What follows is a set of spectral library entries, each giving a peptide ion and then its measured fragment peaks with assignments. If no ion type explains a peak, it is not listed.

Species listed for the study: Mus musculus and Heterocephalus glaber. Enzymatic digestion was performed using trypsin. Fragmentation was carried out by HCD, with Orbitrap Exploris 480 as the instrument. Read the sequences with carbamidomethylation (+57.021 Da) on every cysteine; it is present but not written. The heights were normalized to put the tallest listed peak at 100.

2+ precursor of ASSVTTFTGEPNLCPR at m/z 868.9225
159.113 6 internal-SV-CO
187.108 5 internal-SV
212.103 7 internal-PN
228.099 27 b3-H2O
246.110 5 b3
272.172 19 y2
317.184 9 a4
327.168 17 b4-H2O
345.179 7 b4
415.180 6 y3-NH3
428.212 5 b5-H2O
432.205 15 y3
446.223 5 b5
529.260 7 b6-H2O
545.281 6 y4
659.329 5 y5
676.325 9 b7-H2O
739.351 7 y6-NH3
756.384 100 y6
885.425 15 y7
942.446 77 y8
1043.496 94 y9
1190.566 56 y10
1273.607 8 y11-H2O
1291.607 48 y11
1374.651 5 y12-H2O
1392.661 47 y12
Probability: 0.99

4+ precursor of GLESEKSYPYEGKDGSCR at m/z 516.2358
129.113 6 Imm-R
136.076 44 Imm-Y
143.118 100 a2
171.114 25 b2
175.120 8 y1
186.124 9 internal-GK
233.129 11 internal-YP-CO
261.123 11 internal-YP
390.174 32 y7++
445.695 16 y8-H2O++
454.698 11 y8++
479.205 40 y4
536.231 20 y9++
576.245 7 y10-NH3++
584.756 59 y10++
588.264 8 y15+++
594.233 55 y5
631.278 15 y16+++
666.285 10 y11++
709.803 13 y12++
722.337 10 y6
731.356 16 b7
773.861 8 y13++
779.346 43 y7
894.423 7 b8
908.383 30 y8
1071.454 13 y9
1168.499 12 y10
Probability: 0.99